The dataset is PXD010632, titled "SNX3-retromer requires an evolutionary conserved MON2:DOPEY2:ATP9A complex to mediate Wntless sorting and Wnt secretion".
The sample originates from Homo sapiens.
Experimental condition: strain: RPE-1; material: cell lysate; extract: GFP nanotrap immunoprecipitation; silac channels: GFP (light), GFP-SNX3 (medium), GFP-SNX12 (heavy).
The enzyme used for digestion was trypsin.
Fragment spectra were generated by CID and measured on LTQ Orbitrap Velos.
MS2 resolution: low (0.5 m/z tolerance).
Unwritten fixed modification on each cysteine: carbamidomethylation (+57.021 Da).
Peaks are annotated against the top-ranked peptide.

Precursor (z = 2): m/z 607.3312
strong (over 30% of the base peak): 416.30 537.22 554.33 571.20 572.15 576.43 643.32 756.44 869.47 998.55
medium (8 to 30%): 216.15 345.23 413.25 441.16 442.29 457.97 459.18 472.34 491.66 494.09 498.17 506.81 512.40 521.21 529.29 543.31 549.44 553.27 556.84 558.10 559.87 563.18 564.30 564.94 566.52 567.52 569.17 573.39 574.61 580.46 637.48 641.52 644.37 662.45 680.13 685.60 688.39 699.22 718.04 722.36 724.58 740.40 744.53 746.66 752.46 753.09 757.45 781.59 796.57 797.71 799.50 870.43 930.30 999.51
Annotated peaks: y4 at 416.30, y5 at 529.29, y6 at 643.32, y7 at 756.44, y8 at 869.47, y9 at 998.55, y10²⁺ at 556.84, b2 at 216.15, b3 at 345.23, b5 at 571.20, b4-NH3 at 441.16, b5-H2O at 553.27, y6 M+1 at 644.37, y7 M+1 at 757.45, y8 M+1 at 870.43, y9 M+1 at 999.51
Suggested sequence: TNELINISSSK(+8)
ID confidence: 99%
Mods: a heavy SILAC label on K11; Molecular formula: C44[13C]6H88N12[15N]2O20; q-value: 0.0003; Source protein: Golgin subfamily A member 4 (GOLGA4, Q13439); Location: 1232-1242; Stretches of unproven order: S8-K11